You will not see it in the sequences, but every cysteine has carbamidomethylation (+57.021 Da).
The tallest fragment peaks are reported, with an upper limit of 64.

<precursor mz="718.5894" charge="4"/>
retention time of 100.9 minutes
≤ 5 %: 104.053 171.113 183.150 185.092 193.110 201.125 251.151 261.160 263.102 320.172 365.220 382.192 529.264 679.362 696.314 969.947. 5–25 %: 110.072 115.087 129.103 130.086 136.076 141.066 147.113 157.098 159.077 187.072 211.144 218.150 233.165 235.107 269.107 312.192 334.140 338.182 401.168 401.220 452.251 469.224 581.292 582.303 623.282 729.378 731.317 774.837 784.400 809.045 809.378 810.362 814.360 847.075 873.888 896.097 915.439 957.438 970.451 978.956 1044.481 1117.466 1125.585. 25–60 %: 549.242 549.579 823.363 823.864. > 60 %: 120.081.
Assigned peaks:
- 147.113: y1+
- 218.150: y2+
- 365.220: y3+
- 452.251: y4+
- 581.292: y5+
- 696.314: y6+
- 810.362: y7+
- 957.438: y8+
- 1117.466: y9+
- 623.282: y10++
- 731.317: y12++
- 774.837: y13++
- 823.363: y14++
- 549.242: y14+++
- 873.888: y15++
- 978.956: y17++
- 1044.481: y18++
- 809.045: y21+++
- 187.072: b2+
- 334.140: b3+
- 784.400: b7+
- 915.439: b8+
- 1125.585: b10+
- 129.103: y1-H2O+
- 130.086: y1-NH3+
- 201.125: y2-NH3+
- 814.360: y14-H2O++
- 969.947: y17-H2O++
- 970.451: y17-NH3++
- 159.077: a2+
- 157.098: int. PS-CO
- 183.150: int. PL-CO
- 185.092: int. PS
- 211.144: int. PL
- 233.165: int. FI-CO
- 235.107: int. SF
- 251.151: int. LH
- 261.160: int. FI
- 263.102: int. DF
- 269.107: int. HM
- 312.192: int. PLT
- 320.172: int. SLH-H2O
- 338.182: int. SLH
- 382.192: int. LHM
- 401.168: int. PSTD
- 469.224: int. SLHM
- 529.264: int. PSTDK
- 104.053: immonium M
- 110.072: immonium H
- 120.081: immonium F
- 549.579: y14+++ 13C
- 809.378: y21+++ 13C
- 823.864: y14++ 13C
Top candidate: ADFISLHMPLTPSTDKCFNDESFAK
Confidence: very high
Modifications: only the fixed ones
Molecular formula: C127H191N31O41S2
Explained intensity: 90%
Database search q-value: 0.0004
Source protein: D-3-phosphoglycerate dehydrogenase (AXG93_1333s1150, A0A176WQX5)
Protein positions: 283-307
Residues whose order the peaks leave open: A1-D2, S5-H7, P9-L10, T14-D15

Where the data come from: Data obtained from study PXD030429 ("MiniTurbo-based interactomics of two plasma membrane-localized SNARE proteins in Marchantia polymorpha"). Source species: Marchantia polymorpha. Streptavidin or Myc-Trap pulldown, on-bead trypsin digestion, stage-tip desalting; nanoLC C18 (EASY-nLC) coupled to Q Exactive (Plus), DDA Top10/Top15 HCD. Peptides were generated by digestion with trypsin. Tandem mass spectra were obtained on Q Exactive by means of HCD fragmentation.